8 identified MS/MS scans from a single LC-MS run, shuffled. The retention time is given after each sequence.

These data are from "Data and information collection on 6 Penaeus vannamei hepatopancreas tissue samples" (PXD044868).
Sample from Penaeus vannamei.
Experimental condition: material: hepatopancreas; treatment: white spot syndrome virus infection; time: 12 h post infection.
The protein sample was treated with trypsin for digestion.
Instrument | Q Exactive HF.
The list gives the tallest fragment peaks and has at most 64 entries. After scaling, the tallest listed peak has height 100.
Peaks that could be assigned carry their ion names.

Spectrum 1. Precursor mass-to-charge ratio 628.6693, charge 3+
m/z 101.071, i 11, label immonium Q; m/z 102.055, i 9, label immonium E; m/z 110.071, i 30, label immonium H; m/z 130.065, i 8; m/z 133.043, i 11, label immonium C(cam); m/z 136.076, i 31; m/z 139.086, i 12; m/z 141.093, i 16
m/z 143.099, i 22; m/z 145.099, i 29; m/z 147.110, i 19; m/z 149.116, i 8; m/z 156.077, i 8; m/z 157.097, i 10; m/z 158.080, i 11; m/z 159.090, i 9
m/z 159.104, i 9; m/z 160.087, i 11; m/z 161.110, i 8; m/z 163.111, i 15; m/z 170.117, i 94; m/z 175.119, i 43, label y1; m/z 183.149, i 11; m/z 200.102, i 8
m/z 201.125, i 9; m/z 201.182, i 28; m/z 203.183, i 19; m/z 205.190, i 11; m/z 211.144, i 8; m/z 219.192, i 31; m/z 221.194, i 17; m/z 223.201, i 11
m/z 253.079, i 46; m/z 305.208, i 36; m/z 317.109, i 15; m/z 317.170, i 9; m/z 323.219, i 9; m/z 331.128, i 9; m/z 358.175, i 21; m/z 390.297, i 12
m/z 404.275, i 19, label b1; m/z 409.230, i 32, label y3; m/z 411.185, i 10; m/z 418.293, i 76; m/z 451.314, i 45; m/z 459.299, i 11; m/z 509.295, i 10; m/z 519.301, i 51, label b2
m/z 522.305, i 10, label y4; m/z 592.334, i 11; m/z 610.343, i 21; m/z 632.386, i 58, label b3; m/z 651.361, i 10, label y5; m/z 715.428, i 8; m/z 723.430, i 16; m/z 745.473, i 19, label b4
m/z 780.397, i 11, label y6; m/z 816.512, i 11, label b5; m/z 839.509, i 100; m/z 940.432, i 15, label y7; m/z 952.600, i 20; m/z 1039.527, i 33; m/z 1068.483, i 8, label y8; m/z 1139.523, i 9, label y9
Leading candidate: [iTRAQ8plex]-VN[Deamidated]LIAQC[Carbamidomethyl]EELPHR
Confidence: 99%
RT: 41.5 min

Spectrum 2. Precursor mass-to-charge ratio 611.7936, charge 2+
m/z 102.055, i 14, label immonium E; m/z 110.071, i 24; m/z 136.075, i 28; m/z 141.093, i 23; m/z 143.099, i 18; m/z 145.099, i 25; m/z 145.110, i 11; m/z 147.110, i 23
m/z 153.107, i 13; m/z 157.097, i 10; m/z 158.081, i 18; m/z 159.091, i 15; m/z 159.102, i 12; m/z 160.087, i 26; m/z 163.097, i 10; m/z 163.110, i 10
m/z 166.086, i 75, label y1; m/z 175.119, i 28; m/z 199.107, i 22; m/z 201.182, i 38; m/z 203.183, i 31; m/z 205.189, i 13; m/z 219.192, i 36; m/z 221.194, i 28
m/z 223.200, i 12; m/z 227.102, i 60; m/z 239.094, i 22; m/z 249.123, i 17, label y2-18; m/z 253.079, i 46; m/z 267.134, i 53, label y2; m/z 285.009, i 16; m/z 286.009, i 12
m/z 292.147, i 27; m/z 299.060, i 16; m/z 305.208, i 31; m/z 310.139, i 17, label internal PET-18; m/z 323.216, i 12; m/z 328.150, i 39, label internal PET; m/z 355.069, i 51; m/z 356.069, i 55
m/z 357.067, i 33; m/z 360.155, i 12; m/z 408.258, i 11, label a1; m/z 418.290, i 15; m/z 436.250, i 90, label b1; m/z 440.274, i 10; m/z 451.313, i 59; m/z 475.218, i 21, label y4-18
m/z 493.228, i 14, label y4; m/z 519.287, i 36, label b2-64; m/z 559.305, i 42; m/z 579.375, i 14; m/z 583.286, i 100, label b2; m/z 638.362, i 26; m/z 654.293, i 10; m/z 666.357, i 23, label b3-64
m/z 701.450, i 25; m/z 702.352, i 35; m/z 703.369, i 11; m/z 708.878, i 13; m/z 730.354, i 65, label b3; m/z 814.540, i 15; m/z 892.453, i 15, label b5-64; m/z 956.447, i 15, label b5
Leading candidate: [iTRAQ8plex]-MM[Oxidation]FPETF
Confidence: 95%
RT: 51.3 min

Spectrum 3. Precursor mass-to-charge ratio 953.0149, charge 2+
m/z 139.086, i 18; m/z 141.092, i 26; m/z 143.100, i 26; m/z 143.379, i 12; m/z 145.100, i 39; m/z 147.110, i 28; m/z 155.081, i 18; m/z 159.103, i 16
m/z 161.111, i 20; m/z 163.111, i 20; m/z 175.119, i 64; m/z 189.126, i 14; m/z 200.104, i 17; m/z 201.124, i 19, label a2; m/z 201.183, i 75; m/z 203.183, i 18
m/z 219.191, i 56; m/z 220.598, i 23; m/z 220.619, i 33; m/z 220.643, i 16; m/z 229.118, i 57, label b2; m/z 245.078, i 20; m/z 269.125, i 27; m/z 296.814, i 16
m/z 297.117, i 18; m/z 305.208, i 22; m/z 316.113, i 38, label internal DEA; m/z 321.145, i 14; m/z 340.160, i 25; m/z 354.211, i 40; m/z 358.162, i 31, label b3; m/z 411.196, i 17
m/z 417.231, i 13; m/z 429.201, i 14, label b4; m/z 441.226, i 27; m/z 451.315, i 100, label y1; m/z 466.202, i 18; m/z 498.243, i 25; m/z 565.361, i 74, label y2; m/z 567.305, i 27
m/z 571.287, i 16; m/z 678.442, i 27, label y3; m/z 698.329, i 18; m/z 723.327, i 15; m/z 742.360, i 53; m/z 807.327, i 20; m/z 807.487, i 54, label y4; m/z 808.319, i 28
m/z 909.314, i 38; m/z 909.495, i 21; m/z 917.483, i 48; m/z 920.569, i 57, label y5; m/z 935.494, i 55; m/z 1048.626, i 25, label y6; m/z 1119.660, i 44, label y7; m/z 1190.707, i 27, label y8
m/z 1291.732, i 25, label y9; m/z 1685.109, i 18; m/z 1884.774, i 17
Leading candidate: LDEAGGATAAQIEINK[iTRAQ8plex]
Confidence: 99%
RT: 35.4 min

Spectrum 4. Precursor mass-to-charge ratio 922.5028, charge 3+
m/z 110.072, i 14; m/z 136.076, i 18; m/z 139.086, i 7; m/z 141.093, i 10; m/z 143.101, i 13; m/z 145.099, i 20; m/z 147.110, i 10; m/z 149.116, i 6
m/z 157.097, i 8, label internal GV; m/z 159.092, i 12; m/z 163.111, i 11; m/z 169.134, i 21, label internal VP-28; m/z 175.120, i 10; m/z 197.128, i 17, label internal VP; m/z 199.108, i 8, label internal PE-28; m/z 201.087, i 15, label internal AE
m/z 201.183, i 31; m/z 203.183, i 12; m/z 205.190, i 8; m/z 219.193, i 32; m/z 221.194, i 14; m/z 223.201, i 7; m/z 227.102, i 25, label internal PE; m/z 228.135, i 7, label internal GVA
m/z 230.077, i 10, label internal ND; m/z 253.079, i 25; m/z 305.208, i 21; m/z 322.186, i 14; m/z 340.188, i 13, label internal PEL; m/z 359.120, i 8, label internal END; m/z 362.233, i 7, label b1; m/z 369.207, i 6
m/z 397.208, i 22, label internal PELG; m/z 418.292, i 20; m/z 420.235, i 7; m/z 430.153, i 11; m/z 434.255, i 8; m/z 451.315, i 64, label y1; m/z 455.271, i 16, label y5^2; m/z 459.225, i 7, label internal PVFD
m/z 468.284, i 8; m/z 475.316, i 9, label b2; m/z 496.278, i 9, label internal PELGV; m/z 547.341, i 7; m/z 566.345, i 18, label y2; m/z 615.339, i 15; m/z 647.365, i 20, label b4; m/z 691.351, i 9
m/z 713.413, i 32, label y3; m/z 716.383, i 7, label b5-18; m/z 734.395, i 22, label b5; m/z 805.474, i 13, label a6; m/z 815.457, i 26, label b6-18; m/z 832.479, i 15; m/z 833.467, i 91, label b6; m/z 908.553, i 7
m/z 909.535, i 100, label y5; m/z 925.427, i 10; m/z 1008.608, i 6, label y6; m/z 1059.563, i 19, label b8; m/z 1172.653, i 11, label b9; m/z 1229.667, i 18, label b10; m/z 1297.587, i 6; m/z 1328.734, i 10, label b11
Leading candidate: [iTRAQ8plex]-GLGN[Deamidated]SVPELGVAENDVPVFDK[iTRAQ8plex]
Confidence: 98%
RT: 51.8 min

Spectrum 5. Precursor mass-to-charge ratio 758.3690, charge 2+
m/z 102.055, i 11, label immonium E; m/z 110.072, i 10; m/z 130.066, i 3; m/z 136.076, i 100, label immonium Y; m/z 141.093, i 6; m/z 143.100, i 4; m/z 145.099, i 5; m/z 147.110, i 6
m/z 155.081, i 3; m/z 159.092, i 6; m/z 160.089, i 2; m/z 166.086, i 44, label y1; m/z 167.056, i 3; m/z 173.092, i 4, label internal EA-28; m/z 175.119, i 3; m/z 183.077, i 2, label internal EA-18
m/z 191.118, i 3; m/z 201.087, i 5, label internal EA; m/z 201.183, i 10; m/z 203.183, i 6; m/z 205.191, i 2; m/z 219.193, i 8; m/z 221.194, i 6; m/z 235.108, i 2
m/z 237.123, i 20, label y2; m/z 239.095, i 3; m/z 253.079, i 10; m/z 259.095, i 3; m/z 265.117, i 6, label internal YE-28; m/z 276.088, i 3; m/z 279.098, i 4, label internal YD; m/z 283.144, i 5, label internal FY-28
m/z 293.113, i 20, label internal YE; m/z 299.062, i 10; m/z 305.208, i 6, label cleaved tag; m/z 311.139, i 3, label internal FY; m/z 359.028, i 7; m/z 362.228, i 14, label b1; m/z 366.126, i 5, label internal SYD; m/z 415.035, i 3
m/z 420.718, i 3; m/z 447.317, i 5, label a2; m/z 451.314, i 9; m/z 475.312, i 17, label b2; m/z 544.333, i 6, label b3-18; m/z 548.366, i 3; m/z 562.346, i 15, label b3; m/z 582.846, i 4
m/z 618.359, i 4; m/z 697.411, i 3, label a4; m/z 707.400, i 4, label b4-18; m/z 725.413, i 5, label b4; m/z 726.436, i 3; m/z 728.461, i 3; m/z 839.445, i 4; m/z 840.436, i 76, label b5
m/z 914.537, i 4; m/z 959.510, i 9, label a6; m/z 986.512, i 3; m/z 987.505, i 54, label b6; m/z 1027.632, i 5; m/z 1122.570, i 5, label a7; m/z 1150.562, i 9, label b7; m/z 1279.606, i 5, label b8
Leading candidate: [iTRAQ8plex]-GLSYDFYEAF
Confidence: 99%
RT: 55.8 min

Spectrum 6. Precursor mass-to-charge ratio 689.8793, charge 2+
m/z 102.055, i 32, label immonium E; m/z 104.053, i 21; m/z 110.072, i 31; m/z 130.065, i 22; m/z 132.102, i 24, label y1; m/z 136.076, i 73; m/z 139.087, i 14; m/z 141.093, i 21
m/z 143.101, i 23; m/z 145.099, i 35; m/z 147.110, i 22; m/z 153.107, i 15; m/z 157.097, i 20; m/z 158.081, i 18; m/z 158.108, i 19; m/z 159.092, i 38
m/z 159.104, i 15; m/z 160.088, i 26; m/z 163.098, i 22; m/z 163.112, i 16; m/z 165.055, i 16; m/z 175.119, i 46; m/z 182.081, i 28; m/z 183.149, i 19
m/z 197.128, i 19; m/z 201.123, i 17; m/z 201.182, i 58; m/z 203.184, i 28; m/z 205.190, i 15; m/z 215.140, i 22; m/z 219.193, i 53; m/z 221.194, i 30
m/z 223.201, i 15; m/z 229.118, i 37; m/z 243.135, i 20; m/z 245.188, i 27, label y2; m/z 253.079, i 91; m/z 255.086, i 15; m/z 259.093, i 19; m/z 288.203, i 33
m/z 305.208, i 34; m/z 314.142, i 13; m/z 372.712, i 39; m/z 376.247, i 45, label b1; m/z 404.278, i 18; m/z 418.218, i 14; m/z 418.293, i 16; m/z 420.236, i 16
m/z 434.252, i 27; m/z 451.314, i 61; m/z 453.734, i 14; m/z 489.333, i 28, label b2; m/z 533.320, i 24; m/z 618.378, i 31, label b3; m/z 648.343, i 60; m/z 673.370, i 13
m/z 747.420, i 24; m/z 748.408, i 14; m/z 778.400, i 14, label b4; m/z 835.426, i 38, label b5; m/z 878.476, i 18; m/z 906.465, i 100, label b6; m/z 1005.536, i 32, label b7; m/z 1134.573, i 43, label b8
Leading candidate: [iTRAQ8plex]-ALEC[Carbamidomethyl]GAVEIL
Confidence: 99%
RT: 51.8 min

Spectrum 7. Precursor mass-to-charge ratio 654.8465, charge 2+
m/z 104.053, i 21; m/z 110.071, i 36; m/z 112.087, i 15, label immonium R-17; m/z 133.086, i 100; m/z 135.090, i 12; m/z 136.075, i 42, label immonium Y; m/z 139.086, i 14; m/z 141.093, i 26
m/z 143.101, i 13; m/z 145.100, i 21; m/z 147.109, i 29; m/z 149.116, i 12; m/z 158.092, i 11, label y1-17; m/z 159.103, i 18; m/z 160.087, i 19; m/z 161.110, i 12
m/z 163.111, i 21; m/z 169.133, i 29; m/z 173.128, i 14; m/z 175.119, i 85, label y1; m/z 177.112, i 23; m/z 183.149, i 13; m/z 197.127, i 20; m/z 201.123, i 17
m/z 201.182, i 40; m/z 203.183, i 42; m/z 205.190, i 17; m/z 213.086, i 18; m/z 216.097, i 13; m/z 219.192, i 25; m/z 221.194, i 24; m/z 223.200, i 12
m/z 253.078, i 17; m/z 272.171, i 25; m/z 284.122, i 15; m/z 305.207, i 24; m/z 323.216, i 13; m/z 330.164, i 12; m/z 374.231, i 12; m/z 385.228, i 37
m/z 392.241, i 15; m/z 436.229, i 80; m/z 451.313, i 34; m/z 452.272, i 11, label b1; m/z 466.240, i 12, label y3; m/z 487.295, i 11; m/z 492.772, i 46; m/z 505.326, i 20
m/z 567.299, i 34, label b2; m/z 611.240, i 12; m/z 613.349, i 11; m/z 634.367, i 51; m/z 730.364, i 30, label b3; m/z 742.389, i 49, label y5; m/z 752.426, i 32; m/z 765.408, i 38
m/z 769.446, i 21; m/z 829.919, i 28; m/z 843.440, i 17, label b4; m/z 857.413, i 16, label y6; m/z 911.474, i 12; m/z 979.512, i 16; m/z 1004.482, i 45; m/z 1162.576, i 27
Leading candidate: [iTRAQ8plex]-FDYIYQR
Confidence: 90%
RT: 42.4 min

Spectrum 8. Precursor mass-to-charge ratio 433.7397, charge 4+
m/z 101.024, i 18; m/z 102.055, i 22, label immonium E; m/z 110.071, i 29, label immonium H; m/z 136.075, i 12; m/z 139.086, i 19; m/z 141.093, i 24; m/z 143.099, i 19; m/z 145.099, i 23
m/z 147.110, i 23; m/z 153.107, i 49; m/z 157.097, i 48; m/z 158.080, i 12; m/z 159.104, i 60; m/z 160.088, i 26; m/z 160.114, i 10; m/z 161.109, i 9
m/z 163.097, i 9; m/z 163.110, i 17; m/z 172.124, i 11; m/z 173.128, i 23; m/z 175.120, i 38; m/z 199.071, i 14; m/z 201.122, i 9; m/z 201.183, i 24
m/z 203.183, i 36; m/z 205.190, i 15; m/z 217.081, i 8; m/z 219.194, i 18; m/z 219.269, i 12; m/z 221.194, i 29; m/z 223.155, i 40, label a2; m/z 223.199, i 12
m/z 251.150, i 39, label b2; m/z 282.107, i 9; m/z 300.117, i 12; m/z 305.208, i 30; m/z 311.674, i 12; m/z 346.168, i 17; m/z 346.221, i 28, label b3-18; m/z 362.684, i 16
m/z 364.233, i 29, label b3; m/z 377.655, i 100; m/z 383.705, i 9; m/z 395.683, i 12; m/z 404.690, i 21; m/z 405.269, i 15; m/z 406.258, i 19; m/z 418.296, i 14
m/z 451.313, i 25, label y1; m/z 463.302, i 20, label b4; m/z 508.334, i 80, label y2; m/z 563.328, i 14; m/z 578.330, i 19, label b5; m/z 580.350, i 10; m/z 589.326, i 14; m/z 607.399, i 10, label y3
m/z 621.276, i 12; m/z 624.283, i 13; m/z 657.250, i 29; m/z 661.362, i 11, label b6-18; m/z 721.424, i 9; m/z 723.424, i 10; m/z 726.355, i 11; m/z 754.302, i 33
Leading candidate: HILVDTEDTTVGK[iTRAQ8plex]
Confidence: 99%
RT: 29.1 min